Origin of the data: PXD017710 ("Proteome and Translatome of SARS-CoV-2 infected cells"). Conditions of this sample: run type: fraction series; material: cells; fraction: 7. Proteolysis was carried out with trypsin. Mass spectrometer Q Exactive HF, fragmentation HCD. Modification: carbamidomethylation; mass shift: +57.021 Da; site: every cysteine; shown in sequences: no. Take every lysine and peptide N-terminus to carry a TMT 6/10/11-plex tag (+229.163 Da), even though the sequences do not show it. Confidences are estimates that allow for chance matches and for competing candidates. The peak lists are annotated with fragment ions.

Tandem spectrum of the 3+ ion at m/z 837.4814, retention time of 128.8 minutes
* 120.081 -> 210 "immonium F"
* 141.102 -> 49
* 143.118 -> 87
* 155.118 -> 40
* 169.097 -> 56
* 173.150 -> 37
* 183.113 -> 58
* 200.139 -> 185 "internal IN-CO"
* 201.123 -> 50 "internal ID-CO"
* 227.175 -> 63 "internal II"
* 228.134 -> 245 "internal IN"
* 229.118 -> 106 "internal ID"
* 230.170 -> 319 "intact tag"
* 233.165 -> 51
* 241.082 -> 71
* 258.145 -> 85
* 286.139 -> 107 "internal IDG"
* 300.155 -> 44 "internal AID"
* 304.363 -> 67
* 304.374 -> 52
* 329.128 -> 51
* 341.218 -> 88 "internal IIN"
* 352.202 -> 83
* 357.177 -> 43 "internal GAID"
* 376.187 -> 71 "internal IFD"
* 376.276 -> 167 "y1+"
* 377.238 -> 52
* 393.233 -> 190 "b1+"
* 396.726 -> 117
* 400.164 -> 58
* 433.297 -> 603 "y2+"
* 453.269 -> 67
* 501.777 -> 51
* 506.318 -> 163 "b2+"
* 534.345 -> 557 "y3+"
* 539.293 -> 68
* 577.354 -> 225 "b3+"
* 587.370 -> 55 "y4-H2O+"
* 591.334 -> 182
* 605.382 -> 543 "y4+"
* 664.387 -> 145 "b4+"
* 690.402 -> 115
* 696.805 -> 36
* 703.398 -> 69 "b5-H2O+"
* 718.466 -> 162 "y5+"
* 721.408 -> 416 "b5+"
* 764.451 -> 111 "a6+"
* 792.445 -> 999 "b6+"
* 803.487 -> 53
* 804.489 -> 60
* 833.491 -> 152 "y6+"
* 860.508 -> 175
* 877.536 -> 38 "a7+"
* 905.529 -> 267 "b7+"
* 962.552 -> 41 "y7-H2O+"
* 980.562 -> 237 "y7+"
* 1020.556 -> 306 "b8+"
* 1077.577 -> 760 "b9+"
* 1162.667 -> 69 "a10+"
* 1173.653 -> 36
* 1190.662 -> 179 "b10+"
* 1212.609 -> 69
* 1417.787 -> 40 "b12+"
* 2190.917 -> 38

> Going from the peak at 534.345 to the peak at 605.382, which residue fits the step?
The spacing comes out at 71.037. That corresponds to alanine (A), residue mass 71.037.

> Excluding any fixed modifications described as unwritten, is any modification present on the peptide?
Negative.

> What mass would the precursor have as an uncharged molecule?
2509.422 Da; that is (m/z − 1.00728) times 3.

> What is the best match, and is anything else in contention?
YLASGAIDGIINIFDIATGK - 0.99

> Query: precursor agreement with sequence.
The calculated m/z is 837.4805, so the error is +1.0 ppm.

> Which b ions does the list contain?
b1, b2, b3, b4, b5, b6, b7, b8, b9, b10 and b12.

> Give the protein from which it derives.
Superkiller complex protein 8 (SKIC8, Q9GZS3), residues 162 to 181.

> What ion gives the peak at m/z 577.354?
m/z 577.354 is assigned as b3+, that is, the first 3 residues (YLA), charge 1+.